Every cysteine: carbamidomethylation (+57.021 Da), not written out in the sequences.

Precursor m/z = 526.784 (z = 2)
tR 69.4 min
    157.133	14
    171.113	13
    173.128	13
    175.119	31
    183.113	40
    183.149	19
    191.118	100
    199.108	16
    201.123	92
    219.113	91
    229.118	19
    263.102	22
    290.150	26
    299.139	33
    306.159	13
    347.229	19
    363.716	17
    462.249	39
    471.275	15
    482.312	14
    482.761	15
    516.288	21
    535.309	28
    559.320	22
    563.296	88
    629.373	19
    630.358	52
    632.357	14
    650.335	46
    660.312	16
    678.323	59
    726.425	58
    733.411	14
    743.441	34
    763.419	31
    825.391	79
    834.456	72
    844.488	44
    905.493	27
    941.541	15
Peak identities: 191.118 is a2 | 219.113 is b2 | 290.150 is b3 | 347.229 is y3 | 535.309 is y5 | 650.335 is y6 | 763.419 is y7 | 834.456 is y8 | 905.493 is y9
Peptide call: FAALDSTSLK
Confidence in the match: almost certain, 99%
Intensity explained: 31%
Cleavages seen: 6 of 9
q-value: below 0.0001
From protein: Uncharacterized protein (SPO1808, Q5LSG0)
Location: 102-111
Protein's organism: Ruegeria pomeroyi
Order taken from the database: S6-T7, S8-K10

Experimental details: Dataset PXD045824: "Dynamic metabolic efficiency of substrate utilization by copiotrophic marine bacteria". Organisms in this study: Alteromonas macleodii and Ruegeria pomeroyi DSS-3. Conditions of this sample: strain: DSS-3; material: cells; medium: glucose + acetate. Cleaved with trypsin. MS used: Orbitrap Fusion.